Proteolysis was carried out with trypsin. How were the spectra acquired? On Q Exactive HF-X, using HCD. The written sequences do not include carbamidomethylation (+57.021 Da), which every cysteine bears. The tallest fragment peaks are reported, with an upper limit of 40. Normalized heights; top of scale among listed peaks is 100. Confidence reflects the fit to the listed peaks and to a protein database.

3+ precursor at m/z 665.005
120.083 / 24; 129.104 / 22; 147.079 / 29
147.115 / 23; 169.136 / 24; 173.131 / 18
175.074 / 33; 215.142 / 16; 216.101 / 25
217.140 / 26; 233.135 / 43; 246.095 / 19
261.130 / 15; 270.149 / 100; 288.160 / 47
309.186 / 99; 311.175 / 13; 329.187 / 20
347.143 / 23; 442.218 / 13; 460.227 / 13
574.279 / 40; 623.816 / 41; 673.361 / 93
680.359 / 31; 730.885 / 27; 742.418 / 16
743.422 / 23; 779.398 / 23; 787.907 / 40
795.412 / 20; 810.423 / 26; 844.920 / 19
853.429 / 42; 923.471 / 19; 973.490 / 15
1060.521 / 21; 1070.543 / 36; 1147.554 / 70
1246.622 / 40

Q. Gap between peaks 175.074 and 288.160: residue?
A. Peak-to-peak difference 113.086; matches leucine or isoleucine (L/I), residue mass 113.084.

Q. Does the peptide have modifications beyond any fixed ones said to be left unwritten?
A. None.

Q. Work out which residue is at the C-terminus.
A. That is lysine (K).

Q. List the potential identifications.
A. SSIMNTLVSSYHPQTAEK
How sure: 99%
Close rivals: none in contention

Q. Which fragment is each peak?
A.
m/z 129.104: y1-H2O
m/z 147.079: a2
m/z 147.115: y1
m/z 175.074: b2
m/z 215.142: internal-TL
m/z 216.101: internal-NT
m/z 246.095: internal-MN
m/z 270.149: b3-H2O
m/z 288.160: b3
m/z 329.187: y3-H2O
m/z 347.143: internal-MNT
m/z 460.227: internal-IMNT
m/z 574.279: y10^2
m/z 623.816: y11^2
m/z 673.361: y6
m/z 680.359: y12^2
m/z 730.885: y13^2
m/z 779.398: y14-NH3^2
m/z 787.907: y14^2
m/z 810.423: y7
m/z 844.920: y15-NH3^2
m/z 853.429: y15^2
m/z 973.490: y8
m/z 1060.521: y9
m/z 1147.554: y10
m/z 1246.622: y11

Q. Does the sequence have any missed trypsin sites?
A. There are none.